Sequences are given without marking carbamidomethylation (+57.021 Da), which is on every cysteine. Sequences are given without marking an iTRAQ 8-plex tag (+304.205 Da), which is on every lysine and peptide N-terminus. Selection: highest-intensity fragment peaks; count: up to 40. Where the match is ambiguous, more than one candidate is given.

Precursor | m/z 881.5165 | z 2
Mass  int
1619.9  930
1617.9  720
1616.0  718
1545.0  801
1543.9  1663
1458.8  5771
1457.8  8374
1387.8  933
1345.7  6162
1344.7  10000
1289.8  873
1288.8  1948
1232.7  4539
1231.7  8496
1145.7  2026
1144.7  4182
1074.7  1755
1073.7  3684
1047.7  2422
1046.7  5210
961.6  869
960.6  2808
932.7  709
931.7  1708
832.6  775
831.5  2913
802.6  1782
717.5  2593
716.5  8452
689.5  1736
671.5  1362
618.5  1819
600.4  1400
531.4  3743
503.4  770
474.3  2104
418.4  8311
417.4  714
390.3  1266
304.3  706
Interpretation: LLSALEDLEVLSR 0.99
Modifications: only the fixed ones
Theoretical neutral mass: 1761.0191 Da
Intensity explained: 83%
Cleavages seen: 9 of 12
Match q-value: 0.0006
Neutral mass: 1761.018 Da
Order not fixed by the main ion series: L8-E9, L11-R13
Assigned peaks:
474.3,y4
716.5,y6
831.5,y7
960.6,y8
1073.7,y9
1144.7,y10
1231.7,y11
1344.7,y12
418.4,b1
531.4,b2
618.5,b3
689.5,b4
802.6,b5
931.7,b6
1046.7,b7
1288.8,b9
1387.8,b10
600.4,b3-H2O
671.5,b4-H2O
390.3,a1
503.4,a2
717.5,y6 isotope
832.6,y7 isotope
932.7,b6 isotope
961.6,y8 isotope
1047.7,b7 isotope
1074.7,y9 isotope
1145.7,y10 isotope
1232.7,y11 isotope
1289.8,b9 isotope
1345.7,y12 isotope

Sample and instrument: Organism(s): Rattus rattus. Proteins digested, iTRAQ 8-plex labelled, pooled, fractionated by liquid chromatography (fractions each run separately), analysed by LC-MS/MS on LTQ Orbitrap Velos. Digested with trypsin. Mass spectrometer: LTQ Orbitrap Velos. Fragmentation method: CID. MS2 resolution: low (0.5 m/z tolerance).